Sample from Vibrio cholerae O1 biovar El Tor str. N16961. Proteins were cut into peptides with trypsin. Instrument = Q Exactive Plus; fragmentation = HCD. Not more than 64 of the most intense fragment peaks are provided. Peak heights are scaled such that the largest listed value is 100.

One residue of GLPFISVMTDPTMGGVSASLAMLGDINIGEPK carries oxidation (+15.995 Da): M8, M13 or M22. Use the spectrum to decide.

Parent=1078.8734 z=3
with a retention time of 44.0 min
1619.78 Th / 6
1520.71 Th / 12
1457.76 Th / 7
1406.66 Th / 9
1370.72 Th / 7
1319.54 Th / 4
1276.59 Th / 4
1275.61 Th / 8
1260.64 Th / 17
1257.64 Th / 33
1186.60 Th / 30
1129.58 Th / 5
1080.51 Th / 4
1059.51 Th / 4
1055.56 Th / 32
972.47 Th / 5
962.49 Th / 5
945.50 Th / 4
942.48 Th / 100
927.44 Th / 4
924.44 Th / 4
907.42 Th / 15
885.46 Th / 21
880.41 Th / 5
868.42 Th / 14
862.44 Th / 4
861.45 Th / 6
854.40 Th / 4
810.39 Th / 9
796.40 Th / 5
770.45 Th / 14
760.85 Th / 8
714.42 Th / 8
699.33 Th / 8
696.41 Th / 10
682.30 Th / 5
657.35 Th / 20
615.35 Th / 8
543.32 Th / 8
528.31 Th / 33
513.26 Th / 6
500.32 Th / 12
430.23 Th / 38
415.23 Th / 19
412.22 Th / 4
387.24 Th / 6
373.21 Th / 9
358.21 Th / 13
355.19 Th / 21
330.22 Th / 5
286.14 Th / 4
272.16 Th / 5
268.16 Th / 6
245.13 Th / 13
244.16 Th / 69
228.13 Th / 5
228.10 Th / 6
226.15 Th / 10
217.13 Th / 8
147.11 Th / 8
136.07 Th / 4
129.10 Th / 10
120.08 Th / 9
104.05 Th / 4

It sits on M8: GLPFISVM(ox)TDPTMGGVSASLAMLGDINIGEPK. Judged by b8 at 861.45, b9 at 962.49 and b12 at 1275.61, the fit is to M8 and not to M13. Putting the modification on M8 matches y11 at 1186.60, y12 at 1257.64 and b15 at 1520.71; putting it on M22 does not.

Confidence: 99%
Ions assigned: {"147.11": "y1 +K", "244.16": "y2 +P", "373.21": "y3 +E", "430.23": "y4 +G", "272.16": "y5++ +I", "657.35": "y6 +N", "770.45": "y7 +I", "885.46": "y8 +D", "942.48": "y9 +G", "1055.56": "y10 +L", "1186.60": "y11 +M", "1257.64": "y12 +A", "1370.72": "y13 +L", "1457.76": "y14 +S", "268.16": "b3 +GLP", "415.23": "b4 +F", "528.31": "b5 +I", "615.35": "b6 +S", "714.42": "b7 +V", "861.45": "b8 +M(ox)", "962.49": "b9 +T", "1275.61": "b12 +DPT", "1406.66": "b13 +M", "1520.71": "b15 +GG", "1619.78": "b16 +V", "129.10": "y1-H2O", "226.15": "y2-H2O", "355.19": "y3-H2O", "412.22": "y4-H2O", "868.42": "y8-NH3", "696.41": "b7-H2O", "1059.51": "b10-H2O", "387.24": "a4", "500.32": "a5", "217.13": "internal PF-CO", "228.13": "internal IN", "245.13": "internal PF", "286.14": "internal LGD", "358.21": "internal LPF", "104.05": "imm M", "120.08": "imm F"}